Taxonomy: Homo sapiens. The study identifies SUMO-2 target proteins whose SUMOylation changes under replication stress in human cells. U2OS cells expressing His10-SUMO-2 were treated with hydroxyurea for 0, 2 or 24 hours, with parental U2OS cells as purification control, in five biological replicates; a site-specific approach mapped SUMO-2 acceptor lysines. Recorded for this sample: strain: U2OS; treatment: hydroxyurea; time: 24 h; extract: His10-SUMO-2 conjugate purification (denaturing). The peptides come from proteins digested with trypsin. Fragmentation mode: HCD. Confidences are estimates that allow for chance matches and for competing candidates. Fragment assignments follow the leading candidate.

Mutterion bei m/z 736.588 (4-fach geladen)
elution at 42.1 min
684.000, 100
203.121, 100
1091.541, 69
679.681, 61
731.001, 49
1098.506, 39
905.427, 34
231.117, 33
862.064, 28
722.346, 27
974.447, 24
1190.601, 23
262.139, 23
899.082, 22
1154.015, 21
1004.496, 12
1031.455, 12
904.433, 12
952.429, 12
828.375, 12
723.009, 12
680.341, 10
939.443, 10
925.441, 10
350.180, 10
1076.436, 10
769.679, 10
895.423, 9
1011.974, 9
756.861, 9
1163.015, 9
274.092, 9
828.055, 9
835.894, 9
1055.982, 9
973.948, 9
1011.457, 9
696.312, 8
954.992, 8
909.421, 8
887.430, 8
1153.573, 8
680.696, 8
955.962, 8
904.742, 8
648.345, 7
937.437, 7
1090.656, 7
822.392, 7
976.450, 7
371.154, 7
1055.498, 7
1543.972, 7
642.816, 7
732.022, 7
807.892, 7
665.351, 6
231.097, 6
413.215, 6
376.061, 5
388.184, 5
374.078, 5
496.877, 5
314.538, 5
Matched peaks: 648.345 y5, 905.427 y7, 1004.496 y8, 1091.541 y9, 1190.601 y10, 925.441 y15²⁺, 1011.457 y17²⁺, 1098.506 y19²⁺, 828.055 y22³⁺, 904.742 y24³⁺, 231.117 b2, 887.430 y7-H2O, 973.948 y16-H2O²⁺, 974.447 y16-NH3²⁺, 1154.015 y20-NH3²⁺, 1076.436 b11-NH3, 203.121 a2, 231.097 int. ET, 388.184 int. TSAQ
Candidates, best first:
* VMETSAQSSGDHQEQHVSVQEMQELK at M+1 | 90%
Modified residues: none | Bond coverage: 10 of 25 | From protein: Nucleoprotein TPR (TPR, P12270) | Protein positions: 1455-1480 | Species: Homo sapiens | Observed mass: 2942.323 Da (M+1 peak) | Stretches of unproven order: V1-M2, E3-T4, S5-Q7, G10-D11, H12-H16, Q20-E21, M22-K26